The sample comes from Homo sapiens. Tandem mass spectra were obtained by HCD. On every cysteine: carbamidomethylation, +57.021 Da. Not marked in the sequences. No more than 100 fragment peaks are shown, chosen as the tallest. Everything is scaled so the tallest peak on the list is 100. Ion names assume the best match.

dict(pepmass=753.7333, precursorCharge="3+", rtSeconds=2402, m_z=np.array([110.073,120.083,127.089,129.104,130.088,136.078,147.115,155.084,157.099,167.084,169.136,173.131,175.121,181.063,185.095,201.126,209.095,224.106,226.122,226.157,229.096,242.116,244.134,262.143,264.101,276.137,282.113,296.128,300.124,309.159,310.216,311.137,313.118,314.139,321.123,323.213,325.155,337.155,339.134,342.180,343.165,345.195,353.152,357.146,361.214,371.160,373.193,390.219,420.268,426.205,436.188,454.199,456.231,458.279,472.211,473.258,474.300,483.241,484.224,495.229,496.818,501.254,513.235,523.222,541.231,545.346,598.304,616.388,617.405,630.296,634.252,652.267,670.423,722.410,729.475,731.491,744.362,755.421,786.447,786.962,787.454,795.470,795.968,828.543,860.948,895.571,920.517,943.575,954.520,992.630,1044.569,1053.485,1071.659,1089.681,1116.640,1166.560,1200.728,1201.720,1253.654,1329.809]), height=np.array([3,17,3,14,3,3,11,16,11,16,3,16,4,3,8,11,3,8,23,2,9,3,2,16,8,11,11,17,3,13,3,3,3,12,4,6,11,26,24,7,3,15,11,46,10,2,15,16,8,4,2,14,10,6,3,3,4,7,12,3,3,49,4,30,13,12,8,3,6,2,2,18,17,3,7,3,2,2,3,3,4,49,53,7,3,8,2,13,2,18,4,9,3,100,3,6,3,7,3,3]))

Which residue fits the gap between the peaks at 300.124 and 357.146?
Subtraction gives 57.022, which matches the residue mass of glycine (G) (57.021).

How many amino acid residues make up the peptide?
Length: 22 residues.

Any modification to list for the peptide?
Yes, the peptide has cyclisation to pyroglutamate on the N-terminus.

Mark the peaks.
147.12: y1 | 262.14: y2 | 361.21: y3 | 474.30: y4 | 670.42: y6 | 895.57: y8 | 992.63: y9 | 496.82: y9^2 | 1089.68: y10 | 545.35: y10^2 | 795.47: y15^2 | 300.12: b3 | 357.15: b4 | 454.20: b5 | 541.23: b6 | 129.10: y1-H2O | 130.09: y1-NH3 | 244.13: y2-H2O | 1200.73: y11-NH3 | 786.96: y15-NH3^2 | 181.06: b2-H2O | 282.11: b3-H2O | 339.13: b4-H2O | 436.19: b5-H2O | 523.22: b6-H2O | 652.27: b7-H2O | 426.21: a5 | 513.24: a6 | 127.09: GP-CO internal | 155.08: GP internal | 157.10: PS-CO internal | 167.08: PS-H2O internal | 185.10: PS internal | 224.11: GPS-H2O internal | 226.12: QP internal | 226.16: PK internal | 242.12: GPS internal | 276.14: FQ internal | 296.13: PSE-H2O internal | 310.22: PVI internal | 314.14: PSE internal | 323.21: PPK internal | 343.17: STGP internal | 371.16: GPSE internal | 373.19: FQP internal | 420.27: PPPK internal | 501.25: PGAFQ internal | 598.30: PGAFQP internal | 616.39: PPPKPV internal | 120.08: immonium F | 795.97: y15^2 M+1

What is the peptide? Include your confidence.
[-17.0265]-QSTGPSEPGAFQPPPKPVIVDK - confident

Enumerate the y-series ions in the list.
y1, y2, y3, y4, y6, y8, y9, y10 and y15.

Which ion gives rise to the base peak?
What appears at m/z 1089.681 is y10, namely the last 10 residues (PPPKPVIVDK), charge 1+.